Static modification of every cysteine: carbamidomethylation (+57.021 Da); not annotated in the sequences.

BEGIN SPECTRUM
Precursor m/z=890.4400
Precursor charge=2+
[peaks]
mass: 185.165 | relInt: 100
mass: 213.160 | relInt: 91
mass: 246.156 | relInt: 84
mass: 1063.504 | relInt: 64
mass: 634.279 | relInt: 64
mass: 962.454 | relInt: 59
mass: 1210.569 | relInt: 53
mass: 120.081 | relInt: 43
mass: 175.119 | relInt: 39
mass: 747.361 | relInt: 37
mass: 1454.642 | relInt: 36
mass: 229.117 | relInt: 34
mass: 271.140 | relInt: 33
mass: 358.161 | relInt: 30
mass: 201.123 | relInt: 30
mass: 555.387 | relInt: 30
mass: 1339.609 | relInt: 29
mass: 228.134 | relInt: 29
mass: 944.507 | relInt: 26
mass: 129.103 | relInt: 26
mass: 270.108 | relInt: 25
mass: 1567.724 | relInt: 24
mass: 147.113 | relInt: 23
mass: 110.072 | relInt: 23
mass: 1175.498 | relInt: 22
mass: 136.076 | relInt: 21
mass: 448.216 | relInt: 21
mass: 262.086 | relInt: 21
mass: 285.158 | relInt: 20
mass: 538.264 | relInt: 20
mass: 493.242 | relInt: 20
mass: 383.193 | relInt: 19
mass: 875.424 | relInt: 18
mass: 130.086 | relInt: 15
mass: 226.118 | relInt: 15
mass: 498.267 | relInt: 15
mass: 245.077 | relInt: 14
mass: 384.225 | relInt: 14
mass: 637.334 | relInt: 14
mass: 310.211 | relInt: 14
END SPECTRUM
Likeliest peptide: LVLDEFTSQLGESDAR 0.99
Mods: none | Elemental formula: C76H122N20O29 | Calculated monoisotopic mass: 1778.8687 Da | Precursor error: -1.8 ppm | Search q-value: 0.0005 | Residues whose order the peaks leave open: L1-V2, G11-E12, S13-D14
Identified fragments:
120.081  Imm-F
175.119  y1+
185.165  a2+
201.123  internal-LD-CO
213.160  b2+
229.117  internal-LD
245.077  internal-DE
246.156  y2+
358.161  internal-LDE
448.216  y4+
634.279  y6+
747.361  y7+
875.424  y8+
962.454  y9+
1063.504  y10+
1210.569  y11+
1339.609  y12+
1454.642  y13+
1567.724  y14+

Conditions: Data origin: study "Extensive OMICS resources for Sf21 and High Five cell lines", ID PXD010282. The study covers Spodoptera frugiperda and Trichoplusia ni. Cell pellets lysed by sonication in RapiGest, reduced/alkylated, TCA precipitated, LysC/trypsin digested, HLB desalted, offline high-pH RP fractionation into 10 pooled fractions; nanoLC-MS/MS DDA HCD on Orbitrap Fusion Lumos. Sample conditions: strain: Sf21; material: cells; extract: tryptic peptides, high pH reversed-phase prefractionated; method: MaxQuant Andromeda peak list, HCD FTMS. Protease: trypsin. Charge deconvolution was applied to those fragments whose charge was readable.